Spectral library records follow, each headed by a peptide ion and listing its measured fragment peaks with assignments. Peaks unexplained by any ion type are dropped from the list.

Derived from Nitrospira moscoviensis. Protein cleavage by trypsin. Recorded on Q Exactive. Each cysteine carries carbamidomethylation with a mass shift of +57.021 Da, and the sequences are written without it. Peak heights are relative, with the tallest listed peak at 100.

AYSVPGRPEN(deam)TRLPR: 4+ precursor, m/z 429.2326
m/z 136.076 | RelativeIntensity 100 | annotation immonium Y / m/z 159.113 | RelativeIntensity 37 | annotation int(SV-CO) / m/z 169.098 | RelativeIntensity 4 | annotation int(SV-H2O)
m/z 175.119 | RelativeIntensity 17 | annotation y1 / m/z 187.109 | RelativeIntensity 4 | annotation int(SV) / m/z 197.130 | RelativeIntensity 5 | annotation int(VP)
m/z 207.113 | RelativeIntensity 41 | annotation a2 / m/z 235.108 | RelativeIntensity 8 | annotation b2 / m/z 255.146 | RelativeIntensity 4 | annotation y2-NH3
m/z 272.172 | RelativeIntensity 8 | annotation y2 / m/z 304.129 | RelativeIntensity 4 | annotation b3-H2O / m/z 311.182 | RelativeIntensity 6 | annotation int(PGR)
m/z 313.193 | RelativeIntensity 4 | annotation y5-NH3++ / m/z 321.707 | RelativeIntensity 96 | annotation y5++ / m/z 371.241 | RelativeIntensity 4 | annotation int(TRL)
m/z 379.220 | RelativeIntensity 4 | annotation y6++ / m/z 385.256 | RelativeIntensity 7 | annotation y3 / m/z 431.907 | RelativeIntensity 10 | annotation y11+++
m/z 493.942 | RelativeIntensity 3 | annotation y13+++ / m/z 537.278 | RelativeIntensity 5 | annotation int(PGRPE) / m/z 638.352 | RelativeIntensity 7 | annotation y11-H2O++
m/z 638.845 | RelativeIntensity 12 | annotation y11-NH3++ / m/z 642.405 | RelativeIntensity 3 | annotation y5 / m/z 647.358 | RelativeIntensity 9 | annotation y11++
m/z 652.307 | RelativeIntensity 14 | annotation int(PGRPEN(deam))
Confidence: near certain

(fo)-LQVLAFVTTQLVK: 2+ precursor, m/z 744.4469
m/z 120.081 | RelativeIntensity 20 | annotation immonium F / m/z 129.103 | RelativeIntensity 15 | annotation y1-H2O / m/z 130.087 | RelativeIntensity 8 | annotation y1-NH3
m/z 142.087 | RelativeIntensity 7 | annotation b1 / m/z 147.113 | RelativeIntensity 9 | annotation y1 / m/z 185.165 | RelativeIntensity 3 | annotation int(VL-CO)
m/z 201.124 | RelativeIntensity 4 | annotation int(VT) / m/z 213.160 | RelativeIntensity 3 | annotation int(VL) / m/z 219.114 | RelativeIntensity 4 | annotation int(AF)
m/z 230.115 | RelativeIntensity 4 | annotation int(TQ) / m/z 242.150 | RelativeIntensity 9 | annotation a2 / m/z 246.182 | RelativeIntensity 5 | annotation y2
m/z 252.135 | RelativeIntensity 6 | annotation b2-H2O / m/z 270.145 | RelativeIntensity 100 | annotation b2 / m/z 331.163 | RelativeIntensity 3 | annotation int(TTQ)
m/z 341.221 | RelativeIntensity 6 | annotation a3 / m/z 351.202 | RelativeIntensity 3 | annotation b3-H2O / m/z 359.265 | RelativeIntensity 4 | annotation y3
m/z 369.214 | RelativeIntensity 48 | annotation b3 / m/z 444.246 | RelativeIntensity 4 | annotation int(TTQL) / m/z 482.299 | RelativeIntensity 18 | annotation b4
m/z 553.336 | RelativeIntensity 12 | annotation b5 / m/z 588.367 | RelativeIntensity 5 | annotation y5 / m/z 689.424 | RelativeIntensity 9 | annotation y6
m/z 788.480 | RelativeIntensity 6 | annotation y7 / m/z 935.554 | RelativeIntensity 8 | annotation y8 / m/z 1006.595 | RelativeIntensity 11 | annotation y9
Confidence: very likely

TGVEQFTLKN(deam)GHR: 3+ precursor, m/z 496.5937
m/z 110.072 | RelativeIntensity 83 | annotation immonium H / m/z 120.081 | RelativeIntensity 95 | annotation immonium F / m/z 131.082 | RelativeIntensity 54 | annotation a2
m/z 158.093 | RelativeIntensity 12 | annotation y1-NH3 / m/z 159.077 | RelativeIntensity 71 | annotation b2 / m/z 175.119 | RelativeIntensity 100 | annotation y1
m/z 258.145 | RelativeIntensity 13 | annotation b3 / m/z 286.142 | RelativeIntensity 14 | annotation int(GVE) / m/z 312.179 | RelativeIntensity 11 | annotation y2
m/z 369.198 | RelativeIntensity 98 | annotation y3 / m/z 467.203 | RelativeIntensity 18 | annotation y4-NH3 / m/z 484.226 | RelativeIntensity 99 | annotation y4
m/z 542.288 | RelativeIntensity 16 | annotation y9-H2O++ / m/z 551.291 | RelativeIntensity 12 | annotation y9++ / m/z 612.318 | RelativeIntensity 34 | annotation y5
m/z 725.405 | RelativeIntensity 12 | annotation y6 / m/z 826.450 | RelativeIntensity 40 | annotation y7 / m/z 973.515 | RelativeIntensity 24 | annotation y8
Confidence: near certain